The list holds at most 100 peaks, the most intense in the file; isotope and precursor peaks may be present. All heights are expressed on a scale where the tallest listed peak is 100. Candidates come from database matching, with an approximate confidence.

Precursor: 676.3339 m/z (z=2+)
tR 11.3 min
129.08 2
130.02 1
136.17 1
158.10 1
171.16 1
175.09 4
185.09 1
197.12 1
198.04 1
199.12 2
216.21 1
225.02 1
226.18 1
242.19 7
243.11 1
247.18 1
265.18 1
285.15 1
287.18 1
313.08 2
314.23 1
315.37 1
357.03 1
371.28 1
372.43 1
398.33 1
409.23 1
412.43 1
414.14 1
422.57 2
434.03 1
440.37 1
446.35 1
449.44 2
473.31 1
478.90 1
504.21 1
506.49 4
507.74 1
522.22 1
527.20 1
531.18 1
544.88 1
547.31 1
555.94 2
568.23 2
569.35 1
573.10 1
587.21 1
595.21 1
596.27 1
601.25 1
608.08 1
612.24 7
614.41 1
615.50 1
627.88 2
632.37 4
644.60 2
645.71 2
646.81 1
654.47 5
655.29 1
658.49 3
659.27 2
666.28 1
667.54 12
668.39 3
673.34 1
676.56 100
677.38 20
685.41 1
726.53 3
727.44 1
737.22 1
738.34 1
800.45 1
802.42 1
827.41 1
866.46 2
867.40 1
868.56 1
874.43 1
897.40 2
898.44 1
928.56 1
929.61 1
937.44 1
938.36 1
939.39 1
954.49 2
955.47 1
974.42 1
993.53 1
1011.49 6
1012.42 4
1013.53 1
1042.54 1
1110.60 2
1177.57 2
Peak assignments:
527.20 y4
614.41 y5 +S
685.41 y6 +A
800.45 y7 +D
897.40 y8 +P
449.44 y8^2
954.49 y9 +G
1011.49 y10 +G
506.49 y10^2
1110.60 y11 +V
555.94 y11^2
612.24 y12^2 +L
129.08 b2 +GA
242.19 b3 +L
398.33 b5 +VG
937.44 y9-NH3
993.53 y10-H2O
667.54 parent-H2O^2
898.44 y8 M+1
955.47 y9 M+1
1012.42 y10 M+1
Likeliest peptide: GALVGGPDASDQHK (99%)
Precursor error: +0.3 ppm
Matched intensity: 22%
Cleavages seen: 9 of 13
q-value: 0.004
Source protein: Glucanase (cel9P, Q0PRM9)
Position in protein: 474-487
Taxon: Ruminiclostridium cellulolyticum
Observed mass: 1350.653 Da
Termini: one end was not made by the enzyme

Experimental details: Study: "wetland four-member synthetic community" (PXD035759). Enzyme used for proteolysis: trypsin. Acquired on LTQ Orbitrap Elite with HCD. MS2 resolution: low (0.5 m/z tolerance).